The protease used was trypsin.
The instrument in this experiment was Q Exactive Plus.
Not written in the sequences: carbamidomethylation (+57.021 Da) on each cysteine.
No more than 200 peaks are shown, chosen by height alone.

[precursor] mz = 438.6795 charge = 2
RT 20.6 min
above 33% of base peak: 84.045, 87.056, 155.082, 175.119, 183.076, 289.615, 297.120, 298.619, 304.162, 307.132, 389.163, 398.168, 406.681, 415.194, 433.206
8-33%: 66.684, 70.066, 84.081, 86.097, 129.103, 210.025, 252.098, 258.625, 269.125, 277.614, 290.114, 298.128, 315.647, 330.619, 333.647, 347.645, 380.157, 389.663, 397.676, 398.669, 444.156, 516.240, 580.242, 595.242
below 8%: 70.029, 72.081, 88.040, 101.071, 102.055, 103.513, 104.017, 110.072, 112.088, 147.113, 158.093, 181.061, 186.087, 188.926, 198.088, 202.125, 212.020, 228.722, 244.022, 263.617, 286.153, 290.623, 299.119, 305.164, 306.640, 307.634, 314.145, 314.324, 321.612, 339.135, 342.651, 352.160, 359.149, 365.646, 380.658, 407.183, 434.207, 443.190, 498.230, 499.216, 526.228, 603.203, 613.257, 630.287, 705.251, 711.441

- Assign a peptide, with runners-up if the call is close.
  {"(pyro)-QANM(ox)EER": "almost certain"}

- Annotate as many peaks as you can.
  84.045 a(1)
87.056 N immonium
101.071 Q immonium
102.055 E immonium
112.088 R-NH3 immonium
155.082 a(2)
158.093 y(1)-NH3
175.119 y(1)
183.076 b(2)
186.087 internal AN
258.625 y(4)-CH4SO++
269.125 a(3)
286.153 y(2)-H2O
290.623 y(4)++
297.120 b(3)
304.162 y(2)
305.164 y(2) iso1
315.647 y(5)-CH4SO++
339.135 y(5)-NH3++
347.645 y(5)++
380.157 b(4)-CH4SO
406.681 prec-CH4SO++
407.183 prec-CH4SO++ iso1
415.194 y(3)-H2O
433.206 y(3)
434.207 y(3) iso1
444.156 b(4)
516.240 y(4)-CH4SO
580.242 y(4)
630.287 y(5)-CH4SO

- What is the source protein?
  Gelsolin (Gsn, P13020), residues 347 to 353.

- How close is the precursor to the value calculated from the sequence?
  The computed m/z is 438.6794; the error is therefore +0.1 ppm.